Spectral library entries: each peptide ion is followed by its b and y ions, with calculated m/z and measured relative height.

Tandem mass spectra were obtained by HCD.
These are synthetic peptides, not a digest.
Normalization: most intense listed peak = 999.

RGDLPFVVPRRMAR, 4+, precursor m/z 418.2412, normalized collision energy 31
BEGIN PEAKS
pico 175.119 intens. 110 = y_1
pico 246.156 intens. 50 = y_2
pico 262.822 intens. 20 = y_6 3+
pico 267.152 intens. 10 = y_4 2+
pico 270.150 intens. 70 = b_5 2+
pico 295.845 intens. 20 = y_7 3+
pico 328.868 intens. 60 = y_8 3+
pico 329.157 intens. 769 = b_3
pico 377.197 intens. 40 = y_3
pico 393.729 intens. 190 = y_6 2+
pico 410.241 intens. 460 = y_10 3+
pico 431.923 intens. 30 = b_11 3+
pico 442.241 intens. 999 = b_4
pico 443.264 intens. 300 = y_7 2+
pico 447.936 intens. 80 = y_11 3+
pico 492.798 intens. 480 = y_8 2+
pico 499.282 intens. 20 = b_13 3+
pico 505.286 intens. 180 = y_13 3+
pico 533.298 intens. 10 = y_4
pico 566.332 intens. 430 = y_9 2+
pico 614.858 intens. 250 = y_10 2+
pico 671.400 intens. 20 = y_11 2+
pico 686.362 intens. 140 = b_6
pico 757.425 intens. 40 = y_13 2+
pico 785.430 intens. 40 = b_7
pico 786.452 intens. 20 = y_6
END PEAKS

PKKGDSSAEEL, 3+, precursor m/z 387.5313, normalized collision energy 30
BEGIN PEAKS
pico 132.102 intens. 999 = y_1
pico 226.155 intens. 170 = b_2
pico 307.169 intens. 20 = b_6 2+
pico 350.685 intens. 100 = b_7 2+
pico 354.250 intens. 30 = b_3
pico 386.203 intens. 739 = b_8 2+
pico 450.725 intens. 629 = b_9 2+
pico 515.246 intens. 190 = b_10 2+
pico 526.298 intens. 60 = b_5
pico 613.330 intens. 70 = b_6
pico 700.362 intens. 110 = b_7
pico 771.400 intens. 220 = b_8
pico 900.442 intens. 200 = b_9
END PEAKS

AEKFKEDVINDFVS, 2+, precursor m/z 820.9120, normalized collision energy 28
BEGIN PEAKS
pico 201.087 intens. 120 = b_2
pico 205.118 intens. 120 = y_2
pico 329.182 intens. 20 = b_3
pico 352.187 intens. 30 = y_3
pico 474.245 intens. 40 = b_8 2+
pico 476.250 intens. 60 = b_4
pico 530.787 intens. 60 = b_9 2+
pico 587.809 intens. 60 = b_10 2+
pico 604.345 intens. 60 = b_5
pico 645.322 intens. 999 = b_11 2+
pico 718.856 intens. 509 = b_12 2+
pico 720.872 intens. 40 = y_12 2+
pico 733.388 intens. 50 = b_6
pico 768.391 intens. 310 = b_13 2+
pico 848.415 intens. 80 = b_7
pico 947.483 intens. 220 = b_8
pico 1060.567 intens. 220 = b_9
pico 1174.610 intens. 70 = b_10
pico 1289.637 intens. 150 = b_11
pico 1436.706 intens. 120 = b_12
END PEAKS

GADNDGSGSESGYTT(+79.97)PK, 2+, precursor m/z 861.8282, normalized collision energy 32
BEGIN PEAKS
pico 129.066 intens. 210 = b_2
pico 244.093 intens. 280 = b_3
pico 244.166 intens. 589 = y_2
pico 358.136 intens. 120 = b_4
pico 425.180 intens. 160 = y_3
pico 473.163 intens. 200 = b_5
pico 526.227 intens. 270 = y_4
pico 689.291 intens. 150 = y_5
pico 746.312 intens. 480 = y_6
pico 833.344 intens. 729 = y_7
pico 962.387 intens. 310 = y_8
pico 1049.419 intens. 350 = y_9
pico 1106.440 intens. 999 = y_10
pico 1193.472 intens. 390 = y_11
pico 1250.494 intens. 799 = y_12
pico 1365.521 intens. 220 = y_13
END PEAKS

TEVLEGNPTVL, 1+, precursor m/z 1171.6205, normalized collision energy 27
BEGIN PEAKS
pico 231.098 intens. 140 = b_2
pico 231.170 intens. 60 = y_2
pico 330.166 intens. 400 = b_3
pico 332.218 intens. 30 = y_3
pico 429.271 intens. 999 = y_4
pico 443.250 intens. 230 = b_4
pico 543.314 intens. 140 = y_5
pico 572.293 intens. 280 = b_5
pico 600.335 intens. 50 = y_6
pico 629.314 intens. 200 = b_6
pico 729.378 intens. 70 = y_7
pico 743.357 intens. 639 = b_7
pico 840.410 intens. 80 = b_8
pico 842.462 intens. 120 = y_8
pico 941.457 intens. 150 = b_9
pico 1040.526 intens. 210 = b_10
END PEAKS

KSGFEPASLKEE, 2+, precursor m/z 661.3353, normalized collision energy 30
BEGIN PEAKS
pico 148.060 intens. 78 = y_1
pico 216.134 intens. 137 = b_2
pico 273.156 intens. 39 = b_3
pico 277.103 intens. 176 = y_2
pico 405.198 intens. 529 = y_3
pico 420.224 intens. 78 = b_4
pico 518.282 intens. 118 = y_4
pico 523.287 intens. 59 = b_10 2+
pico 549.267 intens. 490 = b_5
pico 587.809 intens. 999 = b_11 2+
pico 605.314 intens. 137 = y_5
pico 646.320 intens. 39 = b_6
pico 676.351 intens. 39 = y_6
pico 717.357 intens. 157 = b_7
pico 773.404 intens. 608 = y_7
pico 804.389 intens. 235 = b_8
pico 902.447 intens. 78 = y_8
pico 917.473 intens. 803 = b_9
pico 1045.568 intens. 294 = b_10
pico 1049.515 intens. 20 = y_9
pico 1106.536 intens. 137 = y_10
pico 1193.568 intens. 274 = y_11
END PEAKS

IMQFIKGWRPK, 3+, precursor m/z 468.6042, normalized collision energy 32
BEGIN PEAKS
pico 147.113 intens. 30 = y_1
pico 244.166 intens. 110 = y_2
pico 245.132 intens. 70 = b_2
pico 322.187 intens. 30 = y_5 2+
pico 373.190 intens. 40 = b_3
pico 381.223 intens. 20 = b_6 2+
pico 386.235 intens. 160 = y_6 2+
pico 400.267 intens. 70 = y_3
pico 442.777 intens. 80 = y_7 2+
pico 516.311 intens. 270 = y_8 2+
pico 520.259 intens. 50 = b_4
pico 580.340 intens. 350 = y_9 2+
pico 586.346 intens. 110 = y_4
pico 629.350 intens. 20 = b_10 2+
pico 643.367 intens. 869 = y_5
pico 645.861 intens. 999 = y_10 2+
pico 771.462 intens. 529 = y_6
pico 884.547 intens. 250 = y_7
pico 1031.615 intens. 190 = y_8
pico 1159.673 intens. 10 = y_9
END PEAKS

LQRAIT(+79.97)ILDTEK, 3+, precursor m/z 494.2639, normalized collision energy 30
BEGIN PEAKS
pico 147.113 intens. 210 = y_1
pico 199.629 intens. 30 = b_3 2+
pico 235.148 intens. 120 = b_4 2+
pico 242.150 intens. 80 = b_2
pico 276.155 intens. 80 = y_2
pico 291.690 intens. 60 = b_5 2+
pico 359.703 intens. 40 = y_6 2+
pico 377.203 intens. 300 = y_3
pico 398.251 intens. 60 = b_3
pico 469.288 intens. 320 = b_4
pico 492.230 intens. 569 = y_4
pico 495.281 intens. 140 = b_8 2+
pico 582.372 intens. 330 = b_5
pico 605.314 intens. 999 = y_5
pico 620.321 intens. 120 = y_10 2+
pico 684.350 intens. 120 = y_11 2+
pico 718.398 intens. 250 = y_6
END PEAKS

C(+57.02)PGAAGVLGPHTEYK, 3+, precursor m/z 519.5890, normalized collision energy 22
BEGIN PEAKS
pico 147.113 intens. 59 = y_1
pico 258.091 intens. 200 = b_2
pico 310.176 intens. 576 = y_2
pico 315.112 intens. 47 = b_3
pico 386.149 intens. 71 = b_4
pico 387.693 intens. 71 = y_6 2+
pico 416.203 intens. 294 = y_7 2+
pico 472.745 intens. 294 = y_8 2+
pico 550.790 intens. 623 = y_10 2+
pico 586.309 intens. 658 = y_11 2+
pico 613.276 intens. 270 = b_7
pico 621.828 intens. 223 = y_12 2+
pico 624.296 intens. 940 = b_13 2+
pico 650.338 intens. 999 = y_13 2+
pico 698.865 intens. 411 = y_14 2+
pico 705.827 intens. 176 = b_14 2+
pico 726.360 intens. 47 = b_8
pico 774.378 intens. 259 = y_6
pico 831.400 intens. 306 = y_7
pico 944.484 intens. 200 = y_8
END PEAKS

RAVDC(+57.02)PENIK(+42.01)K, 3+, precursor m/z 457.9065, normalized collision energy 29
BEGIN PEAKS
pico 147.113 intens. 150 = y_1
pico 228.146 intens. 40 = b_2
pico 301.639 intens. 30 = b_5 2+
pico 317.218 intens. 509 = y_2
pico 327.214 intens. 160 = b_3
pico 385.724 intens. 360 = y_6 2+
pico 430.302 intens. 100 = y_3
pico 442.241 intens. 999 = b_4
pico 465.739 intens. 10 = y_7 2+
pico 544.345 intens. 450 = y_4
pico 572.787 intens. 60 = y_9 2+
pico 602.271 intens. 809 = b_5
pico 673.388 intens. 180 = y_5
pico 770.441 intens. 310 = y_6
pico 828.367 intens. 40 = b_7
pico 942.410 intens. 20 = b_8
END PEAKS

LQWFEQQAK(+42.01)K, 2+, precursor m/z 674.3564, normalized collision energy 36
BEGIN PEAKS
pico 147.113 intens. 140 = y_1
pico 242.150 intens. 999 = b_2
pico 317.218 intens. 470 = y_2
pico 388.255 intens. 340 = y_3
pico 428.229 intens. 140 = b_3
pico 516.314 intens. 200 = y_4
pico 644.373 intens. 200 = y_5
pico 773.415 intens. 390 = y_6
pico 920.484 intens. 519 = y_7
pico 960.457 intens. 30 = b_7
pico 1106.563 intens. 619 = y_8
END PEAKS

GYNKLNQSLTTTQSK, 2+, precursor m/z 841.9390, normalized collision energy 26
BEGIN PEAKS
pico 147.113 intens. 47 = y_1
pico 221.092 intens. 82 = b_2
pico 234.145 intens. 235 = y_2
pico 335.135 intens. 94 = b_3
pico 362.203 intens. 141 = y_3
pico 463.251 intens. 176 = y_4
pico 564.299 intens. 235 = y_5
pico 576.314 intens. 400 = b_5
pico 665.346 intens. 282 = y_6
pico 674.875 intens. 282 = y_12 2+
pico 690.357 intens. 106 = b_6
pico 731.897 intens. 423 = y_13 2+
pico 778.430 intens. 141 = y_7
pico 813.428 intens. 59 = y_14 2+
pico 818.416 intens. 129 = b_7
pico 865.463 intens. 376 = y_8
pico 993.521 intens. 235 = y_9
pico 1018.532 intens. 176 = b_9
pico 1107.564 intens. 999 = y_10
pico 1119.579 intens. 118 = b_10
pico 1220.627 intens. 729 = b_11
pico 1321.675 intens. 82 = b_12
pico 1348.743 intens. 71 = y_12
pico 1449.733 intens. 94 = b_13
END PEAKS